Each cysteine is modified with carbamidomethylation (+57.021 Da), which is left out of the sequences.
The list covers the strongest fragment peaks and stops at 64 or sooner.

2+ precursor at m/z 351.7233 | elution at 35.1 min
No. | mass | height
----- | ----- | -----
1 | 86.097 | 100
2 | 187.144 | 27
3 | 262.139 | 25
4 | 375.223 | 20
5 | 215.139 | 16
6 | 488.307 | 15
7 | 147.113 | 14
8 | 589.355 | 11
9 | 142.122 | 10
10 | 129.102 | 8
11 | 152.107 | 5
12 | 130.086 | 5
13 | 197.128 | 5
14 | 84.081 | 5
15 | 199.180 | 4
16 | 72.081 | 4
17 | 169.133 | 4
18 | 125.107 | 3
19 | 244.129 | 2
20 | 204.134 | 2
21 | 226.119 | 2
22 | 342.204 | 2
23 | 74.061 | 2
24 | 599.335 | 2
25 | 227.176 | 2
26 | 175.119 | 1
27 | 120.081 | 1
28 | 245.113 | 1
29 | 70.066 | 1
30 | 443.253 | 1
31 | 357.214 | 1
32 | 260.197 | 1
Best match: TLLLGVS
Confidence: 0.85
Modified residues: none
Calculated monoisotopic mass: 701.4323 Da
Error: -0.4 ppm
Matched intensity: 74%
Bonds covered: 3 of 6
Precursor neutral mass: 701.432 Da
Peak annotations: 72.081 = imm. V, 74.061 = a1, 86.097 = imm. L/I, 187.144 = a2, 197.128 = b2-H2O, 199.180 = int(LL-CO), 215.139 = b2, 227.176 = int(LL), 244.129 = y3-H2O, 262.139 = y3, 357.214 = y4-H2O, 375.223 = y4, 488.307 = y5

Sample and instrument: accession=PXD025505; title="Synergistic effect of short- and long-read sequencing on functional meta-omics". Sample details: organism: human gut metagenome; material: feces; clinical group: healthy; extract: protein fraction from sequential DNA/RNA/protein extraction, in-gel tryptic digest. Peptides were produced with trypsin as the protease. Instrument for these spectra: Q Exactive HF.